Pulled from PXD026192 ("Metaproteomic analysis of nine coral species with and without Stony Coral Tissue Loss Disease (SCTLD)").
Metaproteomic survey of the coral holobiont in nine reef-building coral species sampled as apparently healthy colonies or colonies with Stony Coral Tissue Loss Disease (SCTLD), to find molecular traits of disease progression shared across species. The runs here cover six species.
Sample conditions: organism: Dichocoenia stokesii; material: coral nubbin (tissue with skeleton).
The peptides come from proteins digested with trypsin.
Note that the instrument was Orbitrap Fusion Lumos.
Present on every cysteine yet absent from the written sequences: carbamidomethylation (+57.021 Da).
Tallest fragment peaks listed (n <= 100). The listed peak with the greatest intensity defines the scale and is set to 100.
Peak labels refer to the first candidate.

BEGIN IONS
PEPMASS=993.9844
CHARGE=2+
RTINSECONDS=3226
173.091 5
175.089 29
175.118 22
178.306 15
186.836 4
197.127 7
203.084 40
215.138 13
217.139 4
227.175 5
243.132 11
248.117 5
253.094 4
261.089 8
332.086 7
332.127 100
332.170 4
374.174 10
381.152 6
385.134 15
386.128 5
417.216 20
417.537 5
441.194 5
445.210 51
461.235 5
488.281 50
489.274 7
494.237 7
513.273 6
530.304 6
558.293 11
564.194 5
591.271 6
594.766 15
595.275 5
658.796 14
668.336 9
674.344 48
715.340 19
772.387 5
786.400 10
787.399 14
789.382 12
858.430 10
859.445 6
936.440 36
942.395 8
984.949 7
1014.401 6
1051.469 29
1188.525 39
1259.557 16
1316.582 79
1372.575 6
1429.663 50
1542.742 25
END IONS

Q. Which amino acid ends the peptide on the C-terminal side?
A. Arginine [R].

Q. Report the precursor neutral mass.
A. The value is 1985.954 Da, the product of (m/z − 1.00728) and 2.

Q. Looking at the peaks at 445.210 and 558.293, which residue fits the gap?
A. The spacing of 113.083 matches leucine or isoleucine (L/I), whose residue mass is 113.084.

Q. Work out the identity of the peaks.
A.
ion	m/z
y1	175.118
y4	488.281
y6	674.344
y8	936.440
y9	1051.469
y10	1188.525
y10²⁺	594.766
y11	1259.557
y12	1316.582
y12²⁺	658.796
y13	1429.663
y13²⁺	715.340
y14	1542.742
b2	203.084
b3	332.127
b4	445.210
b5	558.293
a2	175.089
a4	417.216
internal EI-CO	215.138
internal II	227.175
internal EI	243.132
internal HD	253.094
internal ME	261.089
internal MEI	374.174
internal GAHD	381.152

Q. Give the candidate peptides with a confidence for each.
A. AMEIILGAHDFDADLAER [99%]

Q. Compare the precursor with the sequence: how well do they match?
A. With a calculated m/z of 993.9831, the error comes to +1.3 ppm.

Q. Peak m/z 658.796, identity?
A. At m/z 658.796: y12²⁺, corresponding to the last 12 residues (GAHDFDADLAER), charge 2+.

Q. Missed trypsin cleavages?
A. Missed cleavages: none.